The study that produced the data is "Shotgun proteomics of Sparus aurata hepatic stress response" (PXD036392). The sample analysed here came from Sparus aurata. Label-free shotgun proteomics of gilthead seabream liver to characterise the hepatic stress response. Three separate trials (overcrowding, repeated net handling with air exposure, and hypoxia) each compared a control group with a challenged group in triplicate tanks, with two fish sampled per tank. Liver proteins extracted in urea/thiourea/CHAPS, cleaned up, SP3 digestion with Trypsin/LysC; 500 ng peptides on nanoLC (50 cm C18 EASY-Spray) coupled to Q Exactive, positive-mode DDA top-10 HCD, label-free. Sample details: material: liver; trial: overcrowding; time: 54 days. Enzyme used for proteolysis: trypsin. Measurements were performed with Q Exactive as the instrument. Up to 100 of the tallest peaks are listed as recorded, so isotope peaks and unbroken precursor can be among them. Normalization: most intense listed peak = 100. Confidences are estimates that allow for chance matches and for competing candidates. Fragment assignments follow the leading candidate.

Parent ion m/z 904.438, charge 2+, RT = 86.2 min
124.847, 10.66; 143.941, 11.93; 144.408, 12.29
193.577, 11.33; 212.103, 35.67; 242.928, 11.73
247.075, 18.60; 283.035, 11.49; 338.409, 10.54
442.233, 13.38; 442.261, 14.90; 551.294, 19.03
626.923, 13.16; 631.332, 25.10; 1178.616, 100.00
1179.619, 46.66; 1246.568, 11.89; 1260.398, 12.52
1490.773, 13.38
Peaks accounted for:
551.29	y(5)
1178.62	y(11)
1490.77	y(14)
247.08	b(2)
631.33	y(12)-18^2
212.10	internal PN
1179.62	y(11) M+1
Peptide call: DMAPNTPSTTQIFATGR [0.90]
Molecular formula: C76H122N22O27S
Calculated mass: 1806.8570 Da
Explained intensity: 64%
Cleavages seen: 4 of 16
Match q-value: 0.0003
Protein match: Complement C3-like (LOC115582857, A0A671YR33)
Residues: 961-977
Observed mass: 1806.861 Da
Order not fixed by the main ion series: D1-M2, P4-T6, P7-I12, F13-R17